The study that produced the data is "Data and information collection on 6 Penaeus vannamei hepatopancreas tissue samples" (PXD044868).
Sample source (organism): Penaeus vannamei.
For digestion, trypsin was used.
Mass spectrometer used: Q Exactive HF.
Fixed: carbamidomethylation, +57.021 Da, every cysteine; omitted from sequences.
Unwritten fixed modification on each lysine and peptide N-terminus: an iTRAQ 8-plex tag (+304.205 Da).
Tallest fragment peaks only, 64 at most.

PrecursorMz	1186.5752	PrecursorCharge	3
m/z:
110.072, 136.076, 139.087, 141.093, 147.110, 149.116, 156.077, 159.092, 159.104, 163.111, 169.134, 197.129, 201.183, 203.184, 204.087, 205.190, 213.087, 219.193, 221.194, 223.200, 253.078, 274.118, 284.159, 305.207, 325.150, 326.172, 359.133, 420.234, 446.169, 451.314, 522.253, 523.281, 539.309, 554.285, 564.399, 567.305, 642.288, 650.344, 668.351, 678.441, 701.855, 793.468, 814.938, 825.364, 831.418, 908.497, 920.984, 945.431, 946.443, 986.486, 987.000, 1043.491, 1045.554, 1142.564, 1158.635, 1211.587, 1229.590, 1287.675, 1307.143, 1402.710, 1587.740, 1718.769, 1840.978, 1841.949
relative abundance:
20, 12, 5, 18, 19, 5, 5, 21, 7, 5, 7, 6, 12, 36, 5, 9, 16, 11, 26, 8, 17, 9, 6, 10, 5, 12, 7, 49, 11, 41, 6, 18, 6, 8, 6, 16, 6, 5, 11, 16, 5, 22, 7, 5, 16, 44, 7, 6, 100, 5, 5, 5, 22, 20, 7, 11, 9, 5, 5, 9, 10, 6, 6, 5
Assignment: DFTYDPVSWGDMPDLINELHN(deam)DNIK
Confidence in the match: almost certain, 99%
Mods: deamidation on N21; Molecular formula: C145[13C]14H237N37[15N]2O51S; Precursor error: -6.9 ppm; Share of listed intensity explained: 65%; Cleavages seen: 17 of 24; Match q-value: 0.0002; Protein match: Alpha glucosidase (glu, Q9NFY8); Protein positions: 357-381; Protein's organism: Penaeus vannamei; Order not shown by the fragments: W9-M12, P13-N17
Ions assigned: 110.072 [imm H]; 136.076 [imm Y]; 159.092 [imm W]; 169.134 [internal PV-CO]; 197.129 [internal PV]; 213.087 [internal DP]; 274.118 [internal SW]; 284.159 [internal PVS]; 326.172 [internal PDL]; 359.133 [internal WGD]; 420.234 [b_1]; 451.314 [y_1]; 523.281 [y_6^2]; 539.309 [a_2]; 564.399 [y_2]; 567.305 [b_2]; 642.288 [internal PVSWGD]; 650.344 [b_3-H2O]; 668.351 [b_3]; 678.441 [y_3]; 793.468 [y_4]; 831.418 [b_4]; 908.497 [y_5]; 946.443 [b_5]; 1043.491 [b_6]; 1045.554 [y_6]; 1142.564 [b_7]; 1158.635 [y_7]; 1211.587 [b_8-H2O]; 1229.590 [b_8]; 1287.675 [y_8]; 1718.769 [b_12]